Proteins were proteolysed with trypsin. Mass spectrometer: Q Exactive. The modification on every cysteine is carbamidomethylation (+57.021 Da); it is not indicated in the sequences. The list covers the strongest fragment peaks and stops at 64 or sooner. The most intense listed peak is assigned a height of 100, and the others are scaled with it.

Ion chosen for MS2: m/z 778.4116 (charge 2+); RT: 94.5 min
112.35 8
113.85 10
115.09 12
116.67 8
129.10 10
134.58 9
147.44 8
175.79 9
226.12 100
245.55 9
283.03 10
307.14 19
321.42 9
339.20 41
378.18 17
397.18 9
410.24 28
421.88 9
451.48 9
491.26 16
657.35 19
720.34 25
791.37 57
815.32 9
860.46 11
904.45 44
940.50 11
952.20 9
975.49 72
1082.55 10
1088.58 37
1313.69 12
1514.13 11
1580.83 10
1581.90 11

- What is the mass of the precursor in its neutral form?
  That works out to 1554.809 Da: (m/z − 1.00728) × 2.

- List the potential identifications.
  LEPQIALANDLACK, secure, 99%

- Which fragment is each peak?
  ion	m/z
y1-H2O	129.10
int. PQ	226.12
y2	307.14
int. PQI	339.20
y3	378.18
int. PQIA	410.24
y4	491.26
y12++	657.35
y6	720.34
y7	791.37
y8	904.45
y9	975.49
y10	1088.58
y12	1313.69

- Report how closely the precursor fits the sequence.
  The deviation from the calculated m/z of 778.4111 is +0.7 ppm.

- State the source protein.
  Perilipin (PLIN2, A0A671YVB0), residues 72 to 85.